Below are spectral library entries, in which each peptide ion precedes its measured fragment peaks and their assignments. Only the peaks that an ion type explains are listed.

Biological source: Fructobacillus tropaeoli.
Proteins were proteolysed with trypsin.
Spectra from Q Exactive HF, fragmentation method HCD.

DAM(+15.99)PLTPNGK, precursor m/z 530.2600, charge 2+
* 70.0656:26 [P immonium]
* 84.0811:22 [K-NH3 immonium]
* 86.0968:51 [L/I immonium]
* 88.0395:34 [a1]
* 129.1021:39 [y1-H2O]
* 147.1122:23 [y1]
* 159.0763:26 [a2]
* 187.0708:37 [b2]
* 270.1078:28 [b3-CH4SO]
* 334.1062:39 [b3]
* 415.2283:100 [y4]
* 516.2741:23 [y5]
* 726.4073:46 [y7]
Probability: 0.99

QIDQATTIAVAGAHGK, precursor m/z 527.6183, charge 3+
* 72.0814:41 [V immonium]
* 74.0605:15 [y1 2+]
* 84.0450:12 [Q-NH3 immonium]
* 84.0811:5 [K-NH3 immonium]
* 86.0969:100 [L/I immonium]
* 88.0398:5 [D immonium]
* 101.0712:6 [a1]
* 110.0717:12 [H immonium]
* 129.0659:7 [AG internal]
* 129.1020:7 [y1-H2O]
* 143.1178:9 [AV-CO internal]
* 171.1132:7 [AV internal]
* 185.1288:3 [IA internal]
* 187.1436:6 [TI-CO internal]
* 195.0883:3 [HG internal]
* 197.1283:21 [TI-H2O internal]
* 204.1339:5 [y2]
* 214.1552:13 [a2]
* 215.1396:3 [TI internal]
* 225.1231:5 [b2-NH3]
* 244.0924:10 [DQ internal]
* 266.1245:3 [GAH internal]
* 337.1595:4 [AGAH internal]
* 339.1655:2 [b3-H2O]
* 340.1493:5 [b3-NH3]
* 341.1930:11 [y3]
* 357.1751:3 [b3]
* 469.2525:18 [y5]
* 539.2531:3 [b5-NH3]
* 540.2908:25 [y6]
* 639.3603:12 [y7]
* 710.3926:14 [y8]
* 740.3553:5 [b7-H2O]
Probability: 0.99